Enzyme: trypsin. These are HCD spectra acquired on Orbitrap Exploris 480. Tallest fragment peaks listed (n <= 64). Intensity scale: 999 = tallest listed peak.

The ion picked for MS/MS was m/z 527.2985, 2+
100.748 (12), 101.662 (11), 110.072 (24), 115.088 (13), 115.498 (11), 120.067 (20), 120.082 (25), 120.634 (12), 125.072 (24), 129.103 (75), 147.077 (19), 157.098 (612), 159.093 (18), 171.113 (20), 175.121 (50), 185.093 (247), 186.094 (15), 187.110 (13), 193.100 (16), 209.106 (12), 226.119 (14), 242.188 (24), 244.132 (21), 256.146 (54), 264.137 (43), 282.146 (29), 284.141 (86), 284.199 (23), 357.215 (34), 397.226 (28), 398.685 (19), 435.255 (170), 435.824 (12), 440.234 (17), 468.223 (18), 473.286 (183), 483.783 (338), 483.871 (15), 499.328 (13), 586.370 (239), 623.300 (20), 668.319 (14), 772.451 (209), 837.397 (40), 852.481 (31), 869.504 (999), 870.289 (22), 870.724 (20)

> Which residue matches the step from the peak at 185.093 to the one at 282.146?
Measured gap 97.053 versus residue mass 97.053: a match to proline (P).

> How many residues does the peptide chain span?
The peptide is 9 residues long.

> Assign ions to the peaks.
a2 at 157.098, immonium W at 159.093, int(LG) at 171.113, y1 at 175.121, b2 at 185.093, b2 M+1 at 186.094, int(PW-CO) at 256.146, b3-H2O at 264.137, b3 at 282.146, int(PW) at 284.141, int(PWL) at 397.226, y7^2+ at 435.255, a4 at 440.234, b4 at 468.223, y4 at 473.286, y8^2+ at 483.783, y5 at 586.370, y6 at 772.451, y7-NH3 at 852.481, y7 at 869.504

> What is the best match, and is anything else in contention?
- SPPWLGQLR [0.99]

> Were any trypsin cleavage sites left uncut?
Zero.

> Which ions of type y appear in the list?
y1, y4, y5, y6, y7 and y8.

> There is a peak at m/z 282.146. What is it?
The annotation at m/z 282.146 is b3, which stands for the first 3 residues (SPP), charge 1+.

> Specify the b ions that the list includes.
b2, b3 and b4.